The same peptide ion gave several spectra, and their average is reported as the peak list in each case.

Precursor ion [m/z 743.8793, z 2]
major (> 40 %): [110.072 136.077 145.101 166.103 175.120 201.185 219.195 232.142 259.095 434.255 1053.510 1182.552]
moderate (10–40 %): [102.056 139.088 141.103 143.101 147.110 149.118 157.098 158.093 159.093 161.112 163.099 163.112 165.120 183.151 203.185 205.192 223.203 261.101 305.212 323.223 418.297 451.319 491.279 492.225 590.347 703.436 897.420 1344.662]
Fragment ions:
- 175.12: y1 +R
- 232.14: y2 +G
- 492.23: y4 +ME
- 897.42: y7 +LYE
- 1053.51: y9 +GV
- 434.26: b1 +[+304.2054]-E
- 491.28: b2 +G
- 590.35: b3 +V
- 703.44: b4 +L
- 158.09: y1-17
- 102.06: imm E
- 136.08: imm Y
- 305.21: whole tag
Interpretation: [+304.2054]-EGVLYEMEGR
Confidence: 99%
Mods: an iTRAQ 8-plex tag on the N-terminus
Molecular formula: C57[13C]7H103N16[15N]O21S
Calculated mass: 1485.7440 Da
Bond coverage: 7 of 9
Protein: Exopolyphosphatase (ppx, P0AFL6)
Organism: Escherichia coli

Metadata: The sample derives from Escherichia coli. Fragmentation: HCD.